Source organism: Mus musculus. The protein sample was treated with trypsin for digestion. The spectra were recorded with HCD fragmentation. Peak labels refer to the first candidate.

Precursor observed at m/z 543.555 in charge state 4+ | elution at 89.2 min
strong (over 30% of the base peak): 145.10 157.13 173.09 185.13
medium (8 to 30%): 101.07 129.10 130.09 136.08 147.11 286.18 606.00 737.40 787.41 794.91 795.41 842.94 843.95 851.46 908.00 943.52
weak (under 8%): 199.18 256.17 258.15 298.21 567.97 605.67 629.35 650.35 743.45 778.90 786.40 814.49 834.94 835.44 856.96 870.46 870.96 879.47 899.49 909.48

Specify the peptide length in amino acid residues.
The peptide is 19 residues long.

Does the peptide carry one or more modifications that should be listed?
No.

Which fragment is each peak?
Q immonium (101.07), y1-H2O+ (129.10), y1-NH3+ (130.09), Y immonium (136.08), a2+ (145.10), y1+ (147.11), AL-CO internal (157.13), b2+ (173.09), AL internal (185.13), ALA internal (256.17), y2-NH3+ (258.15), b3+ (286.18), LAL internal (298.21), y14+++ (567.97), y15+++ (605.67), y15+++ isotope (606.00), y16+++ (629.35), y11-H2O++ (650.35), y12++ (737.40), y6+ (743.45), y13-NH3++ (786.40), y13++ (794.91), y13++ isotope (795.41), y7+ (814.49), y14-NH3++ (842.94), y14++ (851.46), y15-NH3++ (899.49), y15++ (908.00), y16++ (943.52)

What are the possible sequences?
* TALALLDRPNEYAARQLQK, 0.99

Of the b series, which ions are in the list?
b2 and b3.